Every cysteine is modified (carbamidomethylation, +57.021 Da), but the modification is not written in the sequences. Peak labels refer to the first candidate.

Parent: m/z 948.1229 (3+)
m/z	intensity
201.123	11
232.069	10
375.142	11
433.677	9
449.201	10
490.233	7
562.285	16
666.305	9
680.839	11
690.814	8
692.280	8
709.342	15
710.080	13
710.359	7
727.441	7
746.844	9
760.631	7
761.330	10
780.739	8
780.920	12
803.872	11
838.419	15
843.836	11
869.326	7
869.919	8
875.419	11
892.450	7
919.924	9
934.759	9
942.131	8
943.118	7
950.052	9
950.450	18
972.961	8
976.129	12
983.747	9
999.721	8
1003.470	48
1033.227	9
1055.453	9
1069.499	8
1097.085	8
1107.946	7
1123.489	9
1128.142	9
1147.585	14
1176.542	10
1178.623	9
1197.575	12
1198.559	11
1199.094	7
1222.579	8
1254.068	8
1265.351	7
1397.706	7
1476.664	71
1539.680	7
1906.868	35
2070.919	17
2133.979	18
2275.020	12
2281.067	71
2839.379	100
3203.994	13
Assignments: 1476.664 y13; 1906.868 y17; 1003.470 y18^2 +V; 2133.979 y19 +Q; 2281.067 y20 +F; 1197.575 y21^2 +L; 875.419 y23^3 +TE; 449.201 b4; 562.285 b5 +L; 709.342 b6 +F; 433.677 y7-H2O^2; 942.131 precursor-H2O^3
Rank 1: AFTELFQVACAKPPPMGLCDYPSSR (fairly confident, 90%)
PTMs: only the fixed ones | Monoisotopic mass: 2841.3288 Da | Explained intensity: 36% | Backbone bonds with an ion: 7 of 24 | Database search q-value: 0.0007 | From protein: Tubulin--tyrosine ligase-like protein 12 (Ttll12, Q3UDE2) | Organism: Mus musculus | Order taken from the database: A1-F2, T3-E4, A9-K12, P13-R25

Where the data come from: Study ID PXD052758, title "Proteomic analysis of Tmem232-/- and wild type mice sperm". Organism: Mus musculus. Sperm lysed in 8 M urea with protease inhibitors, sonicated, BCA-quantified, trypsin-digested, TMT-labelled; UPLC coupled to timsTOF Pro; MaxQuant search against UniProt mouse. The sample: material: sperm from caudal epididymis; time: 8 weeks old; multiplexed genotypes: Tmem232 knockout and wild type. The proteins were cleaved with trypsin. The peptides were measured on timsTOF Pro. Charge deconvolution was applied to those fragments whose charge was readable.